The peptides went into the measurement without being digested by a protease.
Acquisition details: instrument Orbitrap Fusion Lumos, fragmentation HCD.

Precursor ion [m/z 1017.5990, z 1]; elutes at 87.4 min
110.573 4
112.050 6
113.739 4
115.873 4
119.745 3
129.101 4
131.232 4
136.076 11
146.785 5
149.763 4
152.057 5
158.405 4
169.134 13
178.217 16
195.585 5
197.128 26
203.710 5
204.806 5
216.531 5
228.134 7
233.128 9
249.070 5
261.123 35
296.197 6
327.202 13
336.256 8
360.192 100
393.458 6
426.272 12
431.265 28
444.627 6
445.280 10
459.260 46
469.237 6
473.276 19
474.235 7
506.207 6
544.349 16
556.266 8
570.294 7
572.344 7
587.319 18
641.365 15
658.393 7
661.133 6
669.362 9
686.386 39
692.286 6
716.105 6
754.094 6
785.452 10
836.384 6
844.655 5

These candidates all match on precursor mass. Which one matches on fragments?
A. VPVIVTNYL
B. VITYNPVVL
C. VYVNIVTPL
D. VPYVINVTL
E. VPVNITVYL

Candidate D.

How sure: 99%
Matched peaks: 136.076 [imm. Y], 169.134 [a(2)], 197.128 [b(2)], 228.134 [internal IN], 233.128 [internal PY-CO], 261.123 [internal PY], 327.202 [internal VIN], 360.192 [b(3)], 426.272 [internal VINV], 431.265 [a(4)], 459.260 [b(4)], 473.276 [internal PYVI], 544.349 [a(5)], 572.344 [b(5)], 587.319 [internal PYVIN], 658.393 [a(6)], 669.362 [b(6)-NH3], 686.386 [b(6)], 785.452 [b(7)]